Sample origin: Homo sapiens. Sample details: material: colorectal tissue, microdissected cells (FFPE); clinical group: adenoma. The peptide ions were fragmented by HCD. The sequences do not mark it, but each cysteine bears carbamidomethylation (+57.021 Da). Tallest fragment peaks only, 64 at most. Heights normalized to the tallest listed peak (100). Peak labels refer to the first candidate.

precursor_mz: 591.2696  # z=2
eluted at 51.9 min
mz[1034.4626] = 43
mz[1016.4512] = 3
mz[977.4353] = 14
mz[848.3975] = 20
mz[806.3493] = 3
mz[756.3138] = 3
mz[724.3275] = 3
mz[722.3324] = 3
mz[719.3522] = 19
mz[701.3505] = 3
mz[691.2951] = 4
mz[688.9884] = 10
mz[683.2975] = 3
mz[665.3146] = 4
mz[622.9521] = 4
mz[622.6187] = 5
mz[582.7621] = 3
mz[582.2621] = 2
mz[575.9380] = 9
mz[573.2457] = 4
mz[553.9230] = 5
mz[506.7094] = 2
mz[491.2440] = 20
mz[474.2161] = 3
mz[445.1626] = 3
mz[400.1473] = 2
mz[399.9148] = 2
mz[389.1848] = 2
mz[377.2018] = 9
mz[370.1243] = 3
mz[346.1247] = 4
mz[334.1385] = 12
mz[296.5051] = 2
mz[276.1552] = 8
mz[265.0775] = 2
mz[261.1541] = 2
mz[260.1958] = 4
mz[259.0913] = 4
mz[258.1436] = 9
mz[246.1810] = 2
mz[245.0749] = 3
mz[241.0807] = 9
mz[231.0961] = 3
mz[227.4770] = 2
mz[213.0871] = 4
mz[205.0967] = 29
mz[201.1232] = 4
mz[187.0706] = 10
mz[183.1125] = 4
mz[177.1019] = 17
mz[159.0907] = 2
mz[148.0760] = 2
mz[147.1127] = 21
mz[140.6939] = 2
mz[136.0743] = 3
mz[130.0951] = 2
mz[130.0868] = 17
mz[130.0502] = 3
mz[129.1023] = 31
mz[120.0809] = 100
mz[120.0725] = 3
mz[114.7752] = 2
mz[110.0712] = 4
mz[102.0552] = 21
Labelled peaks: [(147.1127, "y(1)"), (276.1552, "y(2)"), (377.2018, "y(3)"), (491.2440, "y(4)"), (719.3522, "y(6)"), (848.3975, "y(7)"), (977.4353, "y(8)"), (1034.4626, "y(9)"), (205.0967, "b(2)"), (334.1385, "b(3)"), (691.2951, "b(6)"), (129.1023, "y(1)-H2O"), (130.0868, "y(1)-NH3"), (258.1436, "y(2)-H2O"), (474.2161, "y(4)-NH3"), (701.3505, "y(6)-H2O"), (1016.4512, "y(9)-H2O"), (177.1019, "a(2)"), (582.2621, "precursor-H2O²⁺"), (582.7621, "precursor-NH3²⁺"), (187.0706, "GE internal"), (213.0871, "TE-H2O internal"), (231.0961, "TE internal"), (241.0807, "EE-H2O internal"), (259.0913, "EE internal"), (102.0552, "immonium E"), (120.0809, "immonium F")]
Best candidate: FGEEEVNTEK [almost certain, 99%]
Formula: C50H76N12O21
Precursor error: -0.1 ppm
Intensity explained: 78%
Cleavages seen: 8 of 9